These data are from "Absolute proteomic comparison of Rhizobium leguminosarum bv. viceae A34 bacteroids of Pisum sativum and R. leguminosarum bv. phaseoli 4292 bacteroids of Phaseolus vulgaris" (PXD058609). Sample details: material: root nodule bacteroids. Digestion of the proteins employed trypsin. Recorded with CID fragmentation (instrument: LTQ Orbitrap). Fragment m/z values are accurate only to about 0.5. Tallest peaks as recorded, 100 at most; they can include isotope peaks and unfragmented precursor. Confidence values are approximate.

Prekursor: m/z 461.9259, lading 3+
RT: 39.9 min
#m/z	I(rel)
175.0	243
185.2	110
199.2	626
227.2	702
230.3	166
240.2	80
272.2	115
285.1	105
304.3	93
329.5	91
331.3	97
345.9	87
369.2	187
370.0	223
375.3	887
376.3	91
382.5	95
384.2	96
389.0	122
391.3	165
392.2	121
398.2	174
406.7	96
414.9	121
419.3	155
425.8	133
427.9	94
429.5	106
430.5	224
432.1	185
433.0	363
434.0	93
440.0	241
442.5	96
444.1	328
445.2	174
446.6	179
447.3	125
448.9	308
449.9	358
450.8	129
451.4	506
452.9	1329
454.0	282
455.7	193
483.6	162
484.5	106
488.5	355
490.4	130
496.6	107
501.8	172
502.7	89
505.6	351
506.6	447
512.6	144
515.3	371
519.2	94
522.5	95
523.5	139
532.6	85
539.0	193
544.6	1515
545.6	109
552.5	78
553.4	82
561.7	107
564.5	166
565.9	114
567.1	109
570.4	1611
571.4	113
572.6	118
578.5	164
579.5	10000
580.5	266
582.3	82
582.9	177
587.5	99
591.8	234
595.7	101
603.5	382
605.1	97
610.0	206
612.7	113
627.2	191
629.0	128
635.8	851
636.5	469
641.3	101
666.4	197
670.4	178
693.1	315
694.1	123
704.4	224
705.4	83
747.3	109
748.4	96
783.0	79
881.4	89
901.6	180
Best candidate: LLKQPGGSDIAER
Conf.: 0.99
Other candidates: none close
Modifications: none | Chemical formula: C59H102N18O20 | Precursor mass error: +3.0 ppm | Matched intensity: 52% | Bond coverage: 7 of 12 | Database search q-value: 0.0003 | Protein: FtsP/CotA-like multicopper oxidase with cupredoxin domain (GGE66_006309, A0A7W6YUV4)
Fragment assignments: 579.5 y11++, 570.4 y11-H2O++, 375.3 y3, 635.8 y12++, 227.2 b2, 199.2 a2, 451.4 y9++, 603.5 y5, 515.3 y10++, 488.5 y4, 505.6 b10++, 448.9 b9++, 440.0 b9-H2O++, 376.3 y3 M+1